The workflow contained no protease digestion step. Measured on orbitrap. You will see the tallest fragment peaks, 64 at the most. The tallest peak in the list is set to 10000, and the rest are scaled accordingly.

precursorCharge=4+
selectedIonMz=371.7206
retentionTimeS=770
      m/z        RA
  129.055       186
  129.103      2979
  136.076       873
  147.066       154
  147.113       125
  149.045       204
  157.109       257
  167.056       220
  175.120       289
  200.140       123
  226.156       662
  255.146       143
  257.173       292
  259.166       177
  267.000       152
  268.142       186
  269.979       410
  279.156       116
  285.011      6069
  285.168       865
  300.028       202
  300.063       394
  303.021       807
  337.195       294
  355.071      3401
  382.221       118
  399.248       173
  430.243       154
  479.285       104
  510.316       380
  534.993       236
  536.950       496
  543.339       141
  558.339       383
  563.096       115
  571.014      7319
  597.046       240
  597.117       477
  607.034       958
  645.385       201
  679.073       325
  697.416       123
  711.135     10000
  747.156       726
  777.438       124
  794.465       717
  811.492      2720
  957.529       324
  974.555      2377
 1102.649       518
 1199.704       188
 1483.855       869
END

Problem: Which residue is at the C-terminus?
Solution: R, that is, arginine.

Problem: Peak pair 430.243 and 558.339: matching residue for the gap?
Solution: Gap of 128.096 observed, consistent with residue mass 128.095 for lysine (K).

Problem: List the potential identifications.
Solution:
- RQPKYPRKSAPR - firm, 99%

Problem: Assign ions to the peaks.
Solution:
136.08 → Imm-Y
157.11 → y1-H2O
175.12 → y1
255.15 → y2-NH3
257.17 → a2
268.14 → b2-NH3
285.17 → b2
337.20 → b5++
382.22 → b3
430.24 → y4
510.32 → b4
558.34 → y5
697.42 → y6-NH3
794.47 → y7-NH3
811.49 → y7
957.53 → y8-NH3
974.56 → y8
1102.65 → y9
1199.70 → y10
1483.86 → prec

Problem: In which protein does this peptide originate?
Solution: Large ribosomal subunit protein uL23 (RPL23A, P62750), residues 56 to 67.

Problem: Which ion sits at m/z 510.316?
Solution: For m/z 510.316, the assignment is b4: the first 4 residues (RQPK), charge 1+.